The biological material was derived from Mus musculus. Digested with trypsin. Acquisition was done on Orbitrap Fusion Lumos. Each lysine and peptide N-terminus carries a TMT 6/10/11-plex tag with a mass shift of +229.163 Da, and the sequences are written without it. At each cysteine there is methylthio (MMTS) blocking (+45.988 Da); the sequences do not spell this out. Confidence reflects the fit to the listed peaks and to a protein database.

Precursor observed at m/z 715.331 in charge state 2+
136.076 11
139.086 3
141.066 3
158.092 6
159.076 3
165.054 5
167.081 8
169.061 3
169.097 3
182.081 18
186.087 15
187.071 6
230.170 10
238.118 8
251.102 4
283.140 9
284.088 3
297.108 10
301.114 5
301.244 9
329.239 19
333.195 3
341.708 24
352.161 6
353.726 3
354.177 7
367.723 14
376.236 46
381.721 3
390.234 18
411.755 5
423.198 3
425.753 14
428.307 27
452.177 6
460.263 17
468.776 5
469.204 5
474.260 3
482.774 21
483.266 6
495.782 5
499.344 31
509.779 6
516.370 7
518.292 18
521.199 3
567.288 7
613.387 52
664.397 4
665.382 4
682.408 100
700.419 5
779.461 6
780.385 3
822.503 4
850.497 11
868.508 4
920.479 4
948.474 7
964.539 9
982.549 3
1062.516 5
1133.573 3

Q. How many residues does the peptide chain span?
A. 11 amino acid residues.

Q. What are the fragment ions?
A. {"182.081": "y1 +Y", "297.108": "y2 +D", "329.239": "b1 +V", "428.307": "b2 +V", "499.344": "b3 +A", "613.387": "b4 +N", "780.385": "b5 +S(+79.97)", "948.474": "b7 +PA", "1062.516": "b8 +N", "682.408": "b5-H3PO4", "779.461": "b6-H3PO4", "850.497": "b7-H3PO4", "964.539": "b8-H3PO4", "301.244": "a1", "920.479": "a7", "158.092": "AN-CO internal", "159.076": "AD-CO internal", "169.097": "PA internal", "186.087": "AN internal", "187.071": "AD internal", "283.140": "PAN internal", "301.114": "NAD internal", "354.177": "PANA internal", "469.204": "PANAD internal", "136.076": "imm Y", "230.170": "tag ion"}

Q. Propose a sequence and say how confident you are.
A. VVANS(+79.97)PANADY [99%]

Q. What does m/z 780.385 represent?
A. m/z 780.385 is assigned as b5, that is, the first 5 residues (VVANS), charge 1+.

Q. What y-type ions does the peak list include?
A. y1 and y2.

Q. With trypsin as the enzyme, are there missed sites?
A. No missed cleavages.